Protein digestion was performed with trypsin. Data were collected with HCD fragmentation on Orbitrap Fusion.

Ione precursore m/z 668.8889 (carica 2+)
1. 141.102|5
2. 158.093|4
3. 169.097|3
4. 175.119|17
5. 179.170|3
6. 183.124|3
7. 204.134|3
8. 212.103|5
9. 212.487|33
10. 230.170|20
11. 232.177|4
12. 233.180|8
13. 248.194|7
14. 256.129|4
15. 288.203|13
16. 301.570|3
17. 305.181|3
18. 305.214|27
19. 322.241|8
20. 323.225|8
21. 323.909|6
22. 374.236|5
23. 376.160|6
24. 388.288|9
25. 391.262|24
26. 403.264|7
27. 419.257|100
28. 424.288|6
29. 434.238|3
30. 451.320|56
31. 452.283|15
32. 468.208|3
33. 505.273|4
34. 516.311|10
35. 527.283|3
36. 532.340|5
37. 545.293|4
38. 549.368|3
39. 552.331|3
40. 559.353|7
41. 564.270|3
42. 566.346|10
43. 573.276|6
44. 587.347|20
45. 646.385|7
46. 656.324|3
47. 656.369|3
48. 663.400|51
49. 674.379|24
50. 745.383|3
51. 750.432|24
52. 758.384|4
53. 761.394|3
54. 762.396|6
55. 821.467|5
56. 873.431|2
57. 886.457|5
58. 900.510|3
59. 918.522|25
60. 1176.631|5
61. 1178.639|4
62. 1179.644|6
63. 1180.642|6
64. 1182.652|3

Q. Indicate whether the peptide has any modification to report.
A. Yes, modified as follows: a TMTpro tag on the N-terminus and a TMTpro tag on K7.

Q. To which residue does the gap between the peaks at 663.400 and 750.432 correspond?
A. The match is serine (S): gap 87.032, residue mass 87.032.

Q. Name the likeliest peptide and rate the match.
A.
1. [TMTpro]-NPASPDK[TMTpro] - secure, 99%

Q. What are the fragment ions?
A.
m/z 419.257: b1
m/z 451.320: y1
m/z 663.400: y3
m/z 305.214: tag ion
m/z 918.522: y6
m/z 674.379: b4
m/z 391.262: a1
m/z 750.432: y4
m/z 587.347: b3
m/z 516.311: b2
m/z 566.346: y2
m/z 646.385: a4
m/z 559.353: a3
m/z 141.102: int PA-CO
m/z 886.457: b6
m/z 821.467: y5
m/z 256.129: int PAS
m/z 656.369: b4-H2O
m/z 900.510: y6-H2O
m/z 169.097: int PA
m/z 468.208: int PASPD

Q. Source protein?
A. Complex I assembly factor TIMMDC1, mitochondrial (Timmdc1, Q6AY94), residues 275 to 281; the same sequence is also encoded elsewhere (other genes: 3).

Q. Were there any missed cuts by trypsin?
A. Missed sites: 0.

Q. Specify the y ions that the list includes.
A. y1, y2, y3, y4, y5 and y6.